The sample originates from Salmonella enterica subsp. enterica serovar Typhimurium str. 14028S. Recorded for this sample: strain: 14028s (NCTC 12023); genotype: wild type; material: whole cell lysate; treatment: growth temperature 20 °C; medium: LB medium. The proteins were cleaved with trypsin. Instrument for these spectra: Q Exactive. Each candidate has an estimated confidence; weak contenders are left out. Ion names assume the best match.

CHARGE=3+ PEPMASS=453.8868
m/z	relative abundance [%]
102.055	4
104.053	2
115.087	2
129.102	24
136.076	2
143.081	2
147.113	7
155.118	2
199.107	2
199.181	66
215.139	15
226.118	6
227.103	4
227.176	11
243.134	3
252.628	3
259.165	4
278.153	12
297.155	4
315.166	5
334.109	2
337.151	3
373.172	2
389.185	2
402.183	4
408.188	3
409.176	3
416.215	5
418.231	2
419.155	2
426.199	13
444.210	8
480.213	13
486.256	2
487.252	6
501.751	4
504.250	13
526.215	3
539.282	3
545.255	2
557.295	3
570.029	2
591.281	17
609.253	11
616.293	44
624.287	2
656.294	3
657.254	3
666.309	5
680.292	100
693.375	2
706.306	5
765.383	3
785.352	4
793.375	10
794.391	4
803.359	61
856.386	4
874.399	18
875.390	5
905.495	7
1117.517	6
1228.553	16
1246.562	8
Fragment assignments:
- y1 +K, 147.113
- y2 +M, 278.153
- y4 +PE, 504.250
- y4 2+, 252.628
- y5 +S, 591.281
- y6 +D, 706.306
- y7 +P, 803.359
- y7 2+, 402.183
- y8 +A, 874.399
- y9 2+ +K, 501.751
- y10 +D, 1117.517
- y11 +E, 1246.562
- b2 +LE, 243.134
- b4 +DK, 486.256
- b5 +A, 557.295
- y1-H2O, 129.102
- y3-H2O, 389.185
- y7-H2O, 785.352
- y8-H2O, 856.386
- y11-H2O, 1228.553
- b5-H2O, 539.282
- a2, 215.139
- int. DKA, 315.166
- int. EDK, 373.172
- int. EDKA, 444.210
- int. PDSPE, 526.215
- int. PDSPEM, 657.254
- imm E, 102.055
- imm M, 104.053
Candidate sequences:
- LEDKAPDSPEMK (very strong)
Calculated mass: 1358.6388 Da; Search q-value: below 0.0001; Precursor neutral mass: 1358.639 Da
Likely interfering peptide: LIAEAM[Oxidation]DK, 2+, precursor 453.73. Ions: b2 227.176, y3 409.176, y4 480.213, y5 609.253, y6 680.292, y7 793.375